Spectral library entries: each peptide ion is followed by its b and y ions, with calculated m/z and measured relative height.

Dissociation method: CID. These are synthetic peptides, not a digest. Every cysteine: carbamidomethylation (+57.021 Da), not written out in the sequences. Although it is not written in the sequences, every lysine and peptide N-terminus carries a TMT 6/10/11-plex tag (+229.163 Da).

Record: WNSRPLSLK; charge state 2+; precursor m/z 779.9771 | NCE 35
<peaks>
786.529 ... 100 y5
376.276 ... 76 y1
773.426 ... 46 b4
576.392 ... 45 y3
1183.678 ... 42 b8
489.360 ... 28 y2
1143.705 ... 28 y8
530.292 ... 25 b2
592.343 ... 22 b8 2+
416.250 ... 21 b1
1029.662 ... 16 y7
1070.594 ... 16 b7
617.324 ... 15 b3
983.562 ... 13 b6
515.335 ... 12 y7 2+
572.356 ... 10 y8 2+
535.801 ... 9 b7 2+
689.476 ... 9 y4
942.630 ... 9 y6
471.819 ... 6 y6 2+
345.242 ... 4 y4 2+
492.285 ... 4 b6 2+
870.478 ... 4 b5
</peaks>

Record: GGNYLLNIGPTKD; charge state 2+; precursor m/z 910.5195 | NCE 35
<peaks>
746.425 ... 100 y5
844.001 ... 97 b12 2+
961.530 ... 68 b7
847.488 ... 64 b6
1074.615 ... 53 b8
734.403 ... 47 b5
973.552 ... 40 y7
621.319 ... 31 b4
689.403 ... 28 y4
859.509 ... 25 y6
1086.636 ... 24 y8
1131.636 ... 20 b9
1199.720 ... 11 y9
458.256 ... 9 b3
491.303 ... 7 y2
592.350 ... 7 y3
344.213 ... 3 b2
430.258 ... 3 y6 2+
1329.736 ... 3 b11
1362.783 ... 3 y10
1533.847 ... 3 y12
287.192 ... 2 b1
1476.826 ... 2 y11
681.895 ... 1 y10 2+
767.427 ... 1 y12 2+
</peaks>

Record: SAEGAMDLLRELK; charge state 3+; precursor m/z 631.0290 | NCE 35
<peaks>
500.839 ... 100 y6 2+
891.408 ... 55 b7
376.276 ... 18 y1
618.402 ... 17 y3
687.902 ... 16 y10 2+
489.360 ... 15 y2
787.942 ... 13 y12 2+
517.282 ... 11 b3
645.341 ... 9 b5
758.406 ... 8 b12 2+
701.864 ... 7 b11 2+
1004.492 ... 6 b8
388.239 ... 5 b2
574.303 ... 5 b4
752.424 ... 5 y11 2+
317.202 ... 3 b1
558.353 ... 3 y7 2+
776.381 ... 3 b6
444.297 ... 2 y5 2+
637.342 ... 2 b10 2+
659.392 ... 2 y9 2+
1117.576 ... 2 b9
1000.672 ... 1 y6
</peaks>

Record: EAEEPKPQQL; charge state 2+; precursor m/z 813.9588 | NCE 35
<peaks>
748.411 ... 100 b9 2+
688.335 ... 87 b4
939.582 ... 85 y6
684.382 ... 61 b8 2+
559.292 ... 48 b3
1142.646 ... 41 b6
571.827 ... 37 b6 2+
1068.625 ... 23 y7
359.213 ... 17 b1
430.250 ... 15 b2
485.272 ... 14 y4
1268.705 ... 14 y9
1197.668 ... 11 y8
785.388 ... 8 b5
842.530 ... 5 y5
620.353 ... 4 b7 2+
1367.757 ... 2 b8
260.160 ... 1 y2
</peaks>

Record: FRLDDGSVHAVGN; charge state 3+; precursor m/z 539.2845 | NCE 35
<peaks>
467.253 ... 100 b6 2+
628.833 ... 100 b9 2+
664.351 ... 100 b10 2+
438.742 ... 67 b5 2+
560.303 ... 48 b8 2+
381.229 ... 33 b4 2+
713.886 ... 27 b11 2+
510.769 ... 24 b7 2+
497.247 ... 15 y5
742.396 ... 12 b12 2+
289.151 ... 9 y3
485.715 ... 9 y10 2+
190.082 ... 6 y2
740.369 ... 6 y8
855.396 ... 6 y9
342.177 ... 3 y7 2+
360.188 ... 3 y4
428.201 ... 3 y9 2+
</peaks>

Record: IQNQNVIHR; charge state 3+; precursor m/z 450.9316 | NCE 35
<peaks>
425.262 ... 100 y3
471.313 ... 41 b2
638.373 ... 38 y5
524.330 ... 37 y4
312.178 ... 33 y2
343.254 ... 26 b1
585.356 ... 20 b3
827.457 ... 14 b5
713.414 ... 13 b4
175.119 ... 12 y1
588.838 ... 10 b8 2+
383.720 ... 6 y6 2+
213.135 ... 5 y3 2+
262.669 ... 5 y4 2+
319.690 ... 5 y5 2+
440.741 ... 5 y7 2+
926.526 ... 4 b6
156.593 ... 3 y2 2+
766.432 ... 2 y6
1039.610 ... 2 b7
</peaks>

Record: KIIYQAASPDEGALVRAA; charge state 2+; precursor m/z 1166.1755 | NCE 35
<peaks>
786.447 ... 100 y8
1545.904 ... 65 b10
1121.652 ... 60 b17 2+
1085.559 ... 45 y11
1104.718 ... 45 b5
587.428 ... 38 b1
1333.824 ... 35 b8
657.404 ... 34 y7
813.596 ... 33 b3
998.527 ... 31 y10
1246.792 ... 31 b7
1518.755 ... 28 y15
1227.633 ... 25 y13
700.512 ... 24 b2
976.660 ... 23 b4
1744.923 ... 23 y17
1631.839 ... 20 y16
1175.755 ... 18 b6
901.474 ... 12 y9
902.006 ... 12 b13 2+
958.548 ... 12 b14 2+
1355.691 ... 12 y14
1674.947 ... 12 b11
759.881 ... 9 y15 2+
866.488 ... 9 b12 2+
872.965 ... 8 y17 2+
773.456 ... 7 b10 2+
1156.596 ... 7 y12
816.423 ... 5 y16 2+
1008.083 ... 5 b15 2+
529.346 ... 3 y5
715.942 ... 3 b9 2+
837.977 ... 3 b11 2+
600.383 ... 2 y6
1803.005 ... 2 b13
1916.089 ... 2 b14
416.262 ... 1 y4
614.320 ... 1 y13 2+
1430.877 ... 1 b9
1731.968 ... 1 b12
</peaks>

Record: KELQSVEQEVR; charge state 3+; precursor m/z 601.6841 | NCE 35
<peaks>
765.432 ... 100 b9 2+
274.187 ... 35 y2
636.882 ... 35 b7 2+
700.911 ... 34 b8 2+
479.310 ... 22 b4 2+
358.739 ... 21 b2 2+
814.967 ... 18 b10 2+
531.289 ... 17 y4
572.361 ... 17 b6 2+
522.826 ... 15 b5 2+
846.432 ... 12 y7
415.281 ... 10 b3 2+
587.428 ... 5 b1
660.331 ... 5 y5
974.490 ... 5 y8
1087.574 ... 5 y9
759.400 ... 4 y6
957.613 ... 4 b4
175.119 ... 2 y1
294.218 ... 2 b1 2+
423.719 ... 2 y7 2+
716.471 ... 2 b2
829.555 ... 2 b3
1143.714 ... 2 b6
1272.756 ... 2 b7
487.749 ... 1 y8 2+
544.291 ... 1 y9 2+
1044.645 ... 1 b5
1216.617 ... 1 y10
</peaks>

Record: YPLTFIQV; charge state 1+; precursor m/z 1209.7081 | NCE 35
<peaks>
964.570 ... 100 b6
1092.629 ... 89 b7
851.486 ... 67 b5
817.482 ... 38 y7
704.418 ... 30 b4
393.234 ... 15 b1
603.370 ... 15 b3
506.297 ... 5 y4
490.286 ... 3 b2
</peaks>

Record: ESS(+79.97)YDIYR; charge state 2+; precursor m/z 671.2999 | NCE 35
<peaks>
613.243 ... 100 b3
451.266 ... 47 y3
729.357 ... 21 y5
891.333 ... 19 b5
338.182 ... 7 y2
1004.418 ... 7 b6
359.213 ... 5 b1
566.293 ... 5 y4
1167.481 ... 4 b7
446.245 ... 2 b2
776.307 ... 2 b4
983.387 ... 2 y7
896.355 ... 1 y6
</peaks>

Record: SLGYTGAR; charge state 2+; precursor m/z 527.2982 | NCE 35
<peaks>
879.477 ... 100 b7
808.440 ... 71 b6
650.371 ... 61 b4
175.119 ... 58 y1
624.310 ... 58 y6
737.394 ... 58 y7
751.419 ... 55 b5
487.308 ... 48 b3
317.202 ... 39 b1
430.286 ... 32 b2
369.201 ... 26 y7 2+
404.225 ... 26 y4
303.178 ... 19 y3
567.289 ... 13 y5
284.148 ... 6 y5 2+
312.659 ... 6 y6 2+
246.156 ... 3 y2
</peaks>

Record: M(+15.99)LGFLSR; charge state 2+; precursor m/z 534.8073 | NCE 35
<peaks>
807.464 ... 100 b5
692.409 ... 96 y6
694.380 ... 81 b4
894.496 ... 81 b6
175.119 ... 73 y1
579.325 ... 58 y5
377.206 ... 46 b1
490.290 ... 35 b2
547.311 ... 23 b3
522.303 ... 19 y4
262.151 ... 12 y2
375.235 ... 8 y3
</peaks>